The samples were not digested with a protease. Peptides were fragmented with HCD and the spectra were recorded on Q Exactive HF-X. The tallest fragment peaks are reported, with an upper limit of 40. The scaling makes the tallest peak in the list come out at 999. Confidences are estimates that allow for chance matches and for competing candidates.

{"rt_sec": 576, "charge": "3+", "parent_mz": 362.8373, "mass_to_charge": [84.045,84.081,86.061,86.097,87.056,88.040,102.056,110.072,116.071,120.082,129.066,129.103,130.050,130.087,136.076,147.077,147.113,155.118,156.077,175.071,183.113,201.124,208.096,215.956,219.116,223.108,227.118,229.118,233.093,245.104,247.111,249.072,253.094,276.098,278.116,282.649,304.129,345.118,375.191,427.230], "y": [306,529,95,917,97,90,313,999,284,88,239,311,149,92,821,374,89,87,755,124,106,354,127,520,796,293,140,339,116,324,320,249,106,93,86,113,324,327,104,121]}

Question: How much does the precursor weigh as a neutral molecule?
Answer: Result 1085.490 Da; calc: (m/z − 1.00728) × 3.

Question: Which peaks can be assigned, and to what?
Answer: imm(L/I) at 86.097, imm(N) at 87.056, imm(H) at 110.072, imm(Y) at 136.076, a2 at 147.077, y1 at 156.077, b2 at 175.071, y2 at 227.118, y5 2+ at 282.649, y7 2+ at 375.191, y4 at 427.230

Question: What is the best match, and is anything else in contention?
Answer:
#1 SSYNAHSIAH	0.99

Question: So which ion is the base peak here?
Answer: Identity of m/z 110.072: imm(H) - the immonium ion of histidine.

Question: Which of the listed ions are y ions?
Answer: y1, y2, y4, y5 and y7.

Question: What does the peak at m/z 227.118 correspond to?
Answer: Peak at m/z 227.118, assigned y2: the last 2 residues (AH), charge 1+.

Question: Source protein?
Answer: Cuticle protein 16.5 (HERILL_LOCUS5705, A0A7R8UL81), residues 55 to 64; the same sequence is also encoded elsewhere (other genes: 3).